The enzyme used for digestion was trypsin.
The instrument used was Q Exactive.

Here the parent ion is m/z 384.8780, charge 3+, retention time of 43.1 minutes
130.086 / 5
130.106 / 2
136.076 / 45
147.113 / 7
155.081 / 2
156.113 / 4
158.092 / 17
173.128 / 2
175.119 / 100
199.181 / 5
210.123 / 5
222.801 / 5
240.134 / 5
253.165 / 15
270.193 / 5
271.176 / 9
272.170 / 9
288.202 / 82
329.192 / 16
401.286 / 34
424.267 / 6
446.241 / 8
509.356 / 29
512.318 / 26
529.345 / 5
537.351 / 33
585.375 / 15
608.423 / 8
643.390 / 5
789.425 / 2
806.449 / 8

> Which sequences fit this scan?
M[+15.9949]AKYNQLLR, 99%

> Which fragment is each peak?
immonium Y 136.076, b(2)-CH4SO 155.081, y(1)-NH3 158.092, y(1) 175.119, y(2)-H2O 270.193, y(2)-NH3 271.176, y(2) 288.202, y(3) 401.286, b(4)-CH4SO 446.241, y(4)-NH3 512.318, y(4) 529.345, y(5) 643.390, y(6)-NH3 789.425, y(6) 806.449

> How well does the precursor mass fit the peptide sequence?
With a calculated m/z of 384.8780, the error comes to 0.0 ppm.